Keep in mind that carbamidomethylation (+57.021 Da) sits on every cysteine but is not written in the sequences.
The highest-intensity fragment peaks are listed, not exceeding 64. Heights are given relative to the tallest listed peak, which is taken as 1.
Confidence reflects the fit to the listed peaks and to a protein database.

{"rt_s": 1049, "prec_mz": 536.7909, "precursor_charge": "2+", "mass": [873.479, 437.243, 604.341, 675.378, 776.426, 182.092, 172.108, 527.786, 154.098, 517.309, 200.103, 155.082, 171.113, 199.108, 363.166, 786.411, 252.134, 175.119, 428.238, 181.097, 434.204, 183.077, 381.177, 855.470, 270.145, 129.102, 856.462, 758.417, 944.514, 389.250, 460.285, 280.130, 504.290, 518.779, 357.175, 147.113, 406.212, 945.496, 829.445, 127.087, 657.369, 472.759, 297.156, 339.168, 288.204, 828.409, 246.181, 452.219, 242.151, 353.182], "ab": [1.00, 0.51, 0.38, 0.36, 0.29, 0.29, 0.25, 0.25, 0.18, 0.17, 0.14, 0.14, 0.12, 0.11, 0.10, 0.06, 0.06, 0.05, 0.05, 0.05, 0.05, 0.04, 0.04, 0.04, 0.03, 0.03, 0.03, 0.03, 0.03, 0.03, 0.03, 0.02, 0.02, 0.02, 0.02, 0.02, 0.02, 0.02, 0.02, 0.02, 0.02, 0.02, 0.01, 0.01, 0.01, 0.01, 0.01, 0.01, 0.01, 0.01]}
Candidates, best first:
1) QAPTASGATIR (0.99)
Calculated monoisotopic mass: 1071.5673 Da
Explained intensity: 85%
Cleavages seen: 10 of 10
Measured neutral mass: 1071.567 Da
Identified fragments:
171.113 int(PT-CO)
172.108 a2
175.119 y1
181.097 int(PT-H2O)
182.092 b2-H2O
183.077 b2-NH3
199.108 int(PT)
200.103 b2
252.134 int(APT-H2O)
270.145 int(APT)
280.130 b3-NH3
288.204 y2
297.156 b3
357.175 int(PTAS)
381.177 b4-NH3
389.250 y3
428.238 y9-H2O++
437.243 y9++
452.219 b5-NH3
460.285 y4
472.759 y10++
517.309 y5
527.786 p-H2O++
604.341 y6
657.369 y7-H2O
675.378 y7
758.417 y8-H2O
776.426 y8
855.470 y9-H2O
873.479 y9
944.514 y10

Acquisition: Sample conditions: run type: standard. Fragmented using HCD. Material: synthetic peptides.